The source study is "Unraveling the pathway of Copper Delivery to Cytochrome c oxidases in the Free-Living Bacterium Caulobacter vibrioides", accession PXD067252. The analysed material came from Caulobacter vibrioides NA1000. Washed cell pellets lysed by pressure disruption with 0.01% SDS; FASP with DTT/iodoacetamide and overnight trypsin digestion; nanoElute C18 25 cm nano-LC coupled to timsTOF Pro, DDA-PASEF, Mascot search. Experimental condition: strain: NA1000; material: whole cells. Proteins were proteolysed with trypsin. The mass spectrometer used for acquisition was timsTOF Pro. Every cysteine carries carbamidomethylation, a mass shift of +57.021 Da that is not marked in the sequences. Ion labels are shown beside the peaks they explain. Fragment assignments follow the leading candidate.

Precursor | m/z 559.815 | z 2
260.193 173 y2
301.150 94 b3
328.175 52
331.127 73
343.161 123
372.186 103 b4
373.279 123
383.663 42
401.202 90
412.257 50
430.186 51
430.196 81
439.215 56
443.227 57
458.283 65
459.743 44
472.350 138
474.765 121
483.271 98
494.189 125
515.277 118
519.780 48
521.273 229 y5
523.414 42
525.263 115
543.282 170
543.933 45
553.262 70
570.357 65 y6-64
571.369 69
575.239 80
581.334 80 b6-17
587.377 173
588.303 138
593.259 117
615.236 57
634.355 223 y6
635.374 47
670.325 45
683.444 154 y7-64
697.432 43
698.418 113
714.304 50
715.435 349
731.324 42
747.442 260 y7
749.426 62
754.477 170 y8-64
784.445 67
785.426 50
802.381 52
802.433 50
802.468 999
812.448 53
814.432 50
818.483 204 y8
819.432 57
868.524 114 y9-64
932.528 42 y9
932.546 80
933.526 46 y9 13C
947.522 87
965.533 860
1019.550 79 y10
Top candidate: VSNALLGM[Oxidation]GIK
P(correct): 99%
Competing matches: none
Intensity explained: 26%
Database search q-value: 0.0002
Protein's organism: Caulobacter vibrioides
Precursor neutral mass: 1117.615 Da
Order not shown by the fragments: G7-G9, I10-K11